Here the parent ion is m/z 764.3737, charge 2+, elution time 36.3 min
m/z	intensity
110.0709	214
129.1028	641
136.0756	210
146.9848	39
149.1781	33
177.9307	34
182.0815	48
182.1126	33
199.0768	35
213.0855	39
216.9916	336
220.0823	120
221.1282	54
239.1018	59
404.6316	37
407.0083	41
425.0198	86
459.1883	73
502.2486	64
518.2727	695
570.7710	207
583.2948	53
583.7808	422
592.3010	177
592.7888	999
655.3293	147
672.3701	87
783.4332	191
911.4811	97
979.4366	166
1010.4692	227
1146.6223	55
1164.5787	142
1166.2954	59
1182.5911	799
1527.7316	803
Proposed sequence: RVFDHKQGTYGGY
Estimated probability: 99%
Modifications: none
Molecular formula: C69H98N20O20
Bonds covered: 7 of 12
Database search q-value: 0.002
Order not fixed by the main ion series: R1-D4, G8-T9, Y10-G11
Peak labels:
| m/z | ion |
|---|---|
| 110.0709 | immonium H |
| 136.0756 | immonium Y |
| 182.0815 | y1 |
| 239.1018 | y2 |
| 459.1883 | y4 |
| 518.2727 | b4 |
| 655.3293 | b5 |
| 783.4332 | b6 |
| 911.4811 | b7 |
| 1010.4692 | y9 |
| 1527.7316 | p |

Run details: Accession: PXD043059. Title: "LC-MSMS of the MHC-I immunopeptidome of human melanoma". Organism: Homo sapiens. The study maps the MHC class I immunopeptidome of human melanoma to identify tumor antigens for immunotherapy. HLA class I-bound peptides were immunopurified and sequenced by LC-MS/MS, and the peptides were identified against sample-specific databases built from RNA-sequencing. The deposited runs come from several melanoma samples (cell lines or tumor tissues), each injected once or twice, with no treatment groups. Digestion: none; peptides measured without protease treatment. What were the spectra measured on? orbitrap.